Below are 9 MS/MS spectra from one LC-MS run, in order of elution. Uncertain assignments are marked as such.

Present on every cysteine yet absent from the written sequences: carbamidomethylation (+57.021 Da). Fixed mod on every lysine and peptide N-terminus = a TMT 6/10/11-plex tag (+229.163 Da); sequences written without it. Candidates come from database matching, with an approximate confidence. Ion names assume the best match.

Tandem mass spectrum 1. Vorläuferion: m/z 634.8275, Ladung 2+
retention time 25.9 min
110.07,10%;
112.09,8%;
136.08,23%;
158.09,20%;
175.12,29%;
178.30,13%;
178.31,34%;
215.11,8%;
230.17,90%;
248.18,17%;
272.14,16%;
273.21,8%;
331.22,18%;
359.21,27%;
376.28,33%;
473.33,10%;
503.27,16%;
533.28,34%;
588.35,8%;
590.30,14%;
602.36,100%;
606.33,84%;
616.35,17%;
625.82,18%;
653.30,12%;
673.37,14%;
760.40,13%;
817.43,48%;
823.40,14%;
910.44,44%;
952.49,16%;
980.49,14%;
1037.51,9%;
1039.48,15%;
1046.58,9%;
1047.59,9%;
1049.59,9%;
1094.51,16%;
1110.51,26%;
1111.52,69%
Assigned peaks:
112.09: Imm-R-17
136.08: Imm-Y
158.09: y1-17
175.12: y1
215.11: y2-17
230.17: cleaved tag
272.14: y3-17
331.22: a1
359.21: b1
503.27: b3
588.35: a4
616.35: b4
625.82: prec-18^2+
653.30: y7
673.37: b5
760.40: b6
817.43: b7
823.40: y9
910.44: y10
952.49: a8
980.49: b8
1037.51: b9
Match: ESGLGSGYGGR [confident]
Precursor error: +3.5 ppm; Cleavages seen: 10 of 10; Neutral mass: 1267.640 Da

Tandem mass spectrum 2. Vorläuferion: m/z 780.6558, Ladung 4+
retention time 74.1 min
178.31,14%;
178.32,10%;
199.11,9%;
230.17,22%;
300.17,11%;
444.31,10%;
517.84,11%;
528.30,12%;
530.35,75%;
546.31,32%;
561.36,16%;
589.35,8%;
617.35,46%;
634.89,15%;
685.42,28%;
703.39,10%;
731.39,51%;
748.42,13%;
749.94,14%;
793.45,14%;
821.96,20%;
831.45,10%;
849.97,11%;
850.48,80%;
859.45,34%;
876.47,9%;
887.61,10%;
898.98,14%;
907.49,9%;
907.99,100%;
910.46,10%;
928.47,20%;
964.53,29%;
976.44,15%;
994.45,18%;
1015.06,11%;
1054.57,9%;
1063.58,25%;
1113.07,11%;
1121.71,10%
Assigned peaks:
230.17: cleaved tag
528.30: b4-18
546.31: b4
589.35: a5
617.35: b5
703.39: a6
731.39: b6
831.45: a7
859.45: b7
Match: GTGTANQCPTIDGGSETFSFKAGK with an M+1 precursor [tentative]
Neutral mass: 3118.594 Da (M+1 peak)

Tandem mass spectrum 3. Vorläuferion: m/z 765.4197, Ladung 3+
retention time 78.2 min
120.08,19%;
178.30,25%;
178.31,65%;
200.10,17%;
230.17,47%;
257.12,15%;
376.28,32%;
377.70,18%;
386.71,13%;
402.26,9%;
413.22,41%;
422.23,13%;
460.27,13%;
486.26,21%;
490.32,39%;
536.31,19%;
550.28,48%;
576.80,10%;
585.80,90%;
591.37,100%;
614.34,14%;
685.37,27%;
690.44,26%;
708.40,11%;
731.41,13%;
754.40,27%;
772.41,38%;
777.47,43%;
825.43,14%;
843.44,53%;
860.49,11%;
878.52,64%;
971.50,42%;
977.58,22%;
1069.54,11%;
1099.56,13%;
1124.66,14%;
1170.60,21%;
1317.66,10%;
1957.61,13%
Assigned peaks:
120.08: Imm-F
200.10: internal AQ
230.17: cleaved tag
257.12: internal QQ
376.28: y1
490.32: y2
591.37: y3
614.34: b4
685.37: b5
690.44: y4
754.40: b6-18
772.41: b6
777.47: y5
825.43: b7-18
843.44: b7
878.52: y6
971.50: b8
977.58: y7
1099.56: b9
1124.66: y8
1170.60: b10
1317.66: b11
Match: PTADASAQQAFVTSVTNK [confident]
Precursor error: +2.3 ppm; Cleavages seen: 14 of 17; Neutral mass: 2293.237 Da

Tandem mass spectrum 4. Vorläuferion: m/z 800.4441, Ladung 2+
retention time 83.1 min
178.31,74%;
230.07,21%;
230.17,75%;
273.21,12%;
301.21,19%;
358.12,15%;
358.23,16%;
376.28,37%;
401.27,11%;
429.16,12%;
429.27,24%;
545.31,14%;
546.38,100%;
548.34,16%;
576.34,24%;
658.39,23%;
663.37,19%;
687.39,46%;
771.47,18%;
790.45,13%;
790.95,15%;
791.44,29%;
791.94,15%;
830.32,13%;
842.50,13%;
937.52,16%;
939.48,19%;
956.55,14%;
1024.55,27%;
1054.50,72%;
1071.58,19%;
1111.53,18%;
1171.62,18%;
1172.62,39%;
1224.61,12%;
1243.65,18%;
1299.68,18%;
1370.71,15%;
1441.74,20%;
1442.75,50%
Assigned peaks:
230.17: cleaved tag
273.21: a1
301.21: b1
358.23: b2
376.28: y1
401.27: a3
429.27: b3
546.38: y3
548.34: a4
576.34: b4
663.37: b5
790.45: y5
791.44: prec-18^2+
791.94: prec-17^2+
937.52: y6
939.48: b7
1024.55: y7
1054.50: b8
1111.53: b9
1171.62: y8
1224.61: b10
1299.68: y10
Match: AGAFSFEDGLK [confident]
Precursor error: +1.7 ppm; Cleavages seen: 10 of 10; Neutral mass: 1598.874 Da

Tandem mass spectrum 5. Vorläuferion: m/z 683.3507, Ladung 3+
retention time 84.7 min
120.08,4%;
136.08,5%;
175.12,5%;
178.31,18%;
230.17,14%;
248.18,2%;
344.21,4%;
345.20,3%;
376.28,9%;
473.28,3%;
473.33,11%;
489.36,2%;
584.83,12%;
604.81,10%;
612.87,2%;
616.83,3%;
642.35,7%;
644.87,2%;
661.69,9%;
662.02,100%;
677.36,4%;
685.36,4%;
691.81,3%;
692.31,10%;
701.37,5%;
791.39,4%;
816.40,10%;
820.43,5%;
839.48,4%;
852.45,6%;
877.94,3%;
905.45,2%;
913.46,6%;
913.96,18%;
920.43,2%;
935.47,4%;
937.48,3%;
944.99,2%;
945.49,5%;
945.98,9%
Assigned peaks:
120.08: Imm-F
230.17: cleaved tag
345.20: b1
376.28: y1
489.36: y2
584.83: y9-64^2+
616.83: y9^2+
662.02: prec-64^3+
677.36: prec-18^3+
701.37: b4
816.40: b5
Match: DLQDDFM[Oxidation]GGAEIIK with a sodium ion in place of a proton (+21.982 Da); the site is not settled [tentative]
Neutral mass: 2047.030 Da

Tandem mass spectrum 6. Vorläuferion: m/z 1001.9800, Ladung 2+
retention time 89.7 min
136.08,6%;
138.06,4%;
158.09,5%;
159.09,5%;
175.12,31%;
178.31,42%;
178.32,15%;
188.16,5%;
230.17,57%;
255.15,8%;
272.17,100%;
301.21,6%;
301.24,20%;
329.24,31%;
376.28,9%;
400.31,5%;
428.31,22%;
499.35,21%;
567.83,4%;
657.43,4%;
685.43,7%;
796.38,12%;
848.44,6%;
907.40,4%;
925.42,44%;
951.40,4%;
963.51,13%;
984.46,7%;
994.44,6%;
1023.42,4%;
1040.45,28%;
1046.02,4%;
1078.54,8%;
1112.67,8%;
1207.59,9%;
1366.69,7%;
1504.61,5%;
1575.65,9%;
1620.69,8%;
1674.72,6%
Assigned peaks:
136.08: Imm-Y
158.09: y1-17
159.09: Imm-W
175.12: y1
230.17: cleaved tag
301.24: a1
329.24: b1
400.31: a2
428.31: b2
499.35: b3
657.43: a4
685.43: b4
796.38: y6
907.40: y7-18
925.42: y7
963.51: b6
1023.42: y8-17
1040.45: y8
1078.54: b7
1207.59: b8
1504.61: y11
1575.65: y12
1674.72: y13
Match: VVAWYDN[Deamidated]EWGYSQR [confident]
Precursor error: +1.5 ppm; Cleavages seen: 8 of 13; Neutral mass: 2001.945 Da

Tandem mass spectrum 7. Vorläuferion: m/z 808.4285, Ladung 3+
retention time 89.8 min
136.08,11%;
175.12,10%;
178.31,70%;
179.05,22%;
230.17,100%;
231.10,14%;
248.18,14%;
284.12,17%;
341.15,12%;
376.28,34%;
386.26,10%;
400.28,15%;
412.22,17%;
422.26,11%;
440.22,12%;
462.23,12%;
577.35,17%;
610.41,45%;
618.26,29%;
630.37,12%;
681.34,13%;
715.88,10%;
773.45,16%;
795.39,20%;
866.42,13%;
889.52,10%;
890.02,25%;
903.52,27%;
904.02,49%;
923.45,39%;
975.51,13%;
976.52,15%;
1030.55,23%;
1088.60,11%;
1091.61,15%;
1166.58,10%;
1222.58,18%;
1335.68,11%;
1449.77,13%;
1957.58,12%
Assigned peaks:
136.08: Imm-Y
179.05: y1
230.17: cleaved tag
284.12: internal PAD
341.15: internal PADG
440.22: internal PADGV
618.26: y6
681.34: b5
795.39: b6
866.42: b7
903.52: b14^2+
904.02: b14^2+ M+1
923.45: b8
975.51: y7
976.52: y7 M+1
1088.60: y8
1335.68: b12
Match: SSGGYNAGLEGLLKPADGVC [fairly confident]
Precursor error: +2.8 ppm; Cleavages seen: 8 of 19; Neutral mass: 2422.264 Da

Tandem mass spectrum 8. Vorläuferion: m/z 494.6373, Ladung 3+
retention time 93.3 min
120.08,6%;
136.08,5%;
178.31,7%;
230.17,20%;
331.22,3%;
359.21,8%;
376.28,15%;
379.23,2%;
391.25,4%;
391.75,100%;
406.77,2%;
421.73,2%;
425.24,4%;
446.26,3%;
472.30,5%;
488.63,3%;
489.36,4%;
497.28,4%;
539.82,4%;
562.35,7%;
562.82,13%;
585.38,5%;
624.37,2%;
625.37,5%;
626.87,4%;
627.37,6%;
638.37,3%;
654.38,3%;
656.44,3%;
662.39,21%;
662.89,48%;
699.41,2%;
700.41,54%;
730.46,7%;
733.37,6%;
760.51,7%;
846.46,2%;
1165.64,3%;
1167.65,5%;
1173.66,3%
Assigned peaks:
136.08: Imm-Y
230.17: cleaved tag
331.22: a1
359.21: b1
376.28: y1
472.30: b2
488.63: prec-18^3+
489.36: y2
497.28: b6^2+
562.35: y7^2+
Match: EIAMRYLK [tentative]; or ELLDLASIK plus a sodium ion in place of a proton (+21.982 Da), site not determined [doubtful]
Neutral mass: 1480.890 Da

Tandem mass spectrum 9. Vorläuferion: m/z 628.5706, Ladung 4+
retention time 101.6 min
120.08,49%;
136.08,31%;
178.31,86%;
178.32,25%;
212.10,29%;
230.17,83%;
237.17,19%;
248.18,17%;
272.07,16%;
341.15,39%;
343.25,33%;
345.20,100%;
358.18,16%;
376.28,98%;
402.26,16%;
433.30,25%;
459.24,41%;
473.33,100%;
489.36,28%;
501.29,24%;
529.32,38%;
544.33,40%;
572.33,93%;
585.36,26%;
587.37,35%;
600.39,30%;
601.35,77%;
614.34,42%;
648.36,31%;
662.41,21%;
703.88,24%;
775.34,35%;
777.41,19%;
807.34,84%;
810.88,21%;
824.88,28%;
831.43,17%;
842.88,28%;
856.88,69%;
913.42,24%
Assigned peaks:
120.08: Imm-F
136.08: Imm-Y
230.17: cleaved tag
237.17: y2^2+
345.20: b1
376.28: y1
473.33: y2
501.29: b3
587.37: y3
648.36: b4
703.88: y11^2+
777.41: y12^2+
Match: DGVFM[Oxidation]YFEDNAGVIVNPK and a sodium ion in place of a proton (+21.982 Da), position not fixed by the fragments [tentative]
Neutral mass: 2510.253 Da

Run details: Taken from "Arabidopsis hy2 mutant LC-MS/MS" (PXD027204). The sample analysed here came from Arabidopsis thaliana. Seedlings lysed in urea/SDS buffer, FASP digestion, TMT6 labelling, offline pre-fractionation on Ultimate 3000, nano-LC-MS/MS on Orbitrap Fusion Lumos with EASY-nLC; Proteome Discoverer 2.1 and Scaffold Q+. The peptides come from proteins digested with trypsin. Recorded with HCD fragmentation (instrument: Orbitrap Fusion Lumos).